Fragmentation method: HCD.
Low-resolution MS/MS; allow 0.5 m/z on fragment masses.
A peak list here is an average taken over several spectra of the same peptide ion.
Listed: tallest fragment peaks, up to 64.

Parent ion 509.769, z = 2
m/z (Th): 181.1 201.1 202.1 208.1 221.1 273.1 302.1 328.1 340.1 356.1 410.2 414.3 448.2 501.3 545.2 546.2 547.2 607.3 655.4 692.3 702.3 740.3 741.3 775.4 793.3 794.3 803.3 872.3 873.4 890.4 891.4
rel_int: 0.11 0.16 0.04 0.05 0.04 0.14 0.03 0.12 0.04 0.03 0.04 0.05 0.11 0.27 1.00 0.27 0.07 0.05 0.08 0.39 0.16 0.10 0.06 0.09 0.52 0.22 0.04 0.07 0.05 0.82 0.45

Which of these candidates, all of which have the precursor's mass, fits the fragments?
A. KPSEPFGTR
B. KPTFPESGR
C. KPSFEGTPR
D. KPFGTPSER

B
Matched fragment ions of the b and y series: 2 for A, 6 for B, 2 for C and 2 for D.

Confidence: almost certain, 99%
Marked peaks: b2-18 (208.1) | y5^2 (273.1) | y3-17 (302.1) | y4 (448.2) | y5 (545.2) | y5 isotope (546.2) | y6 (692.3) | y7-18 (775.4) | y7 (793.3) | y7 isotope (794.3) | y8-18 (872.3) | y8 (890.4) | y8 isotope (891.4)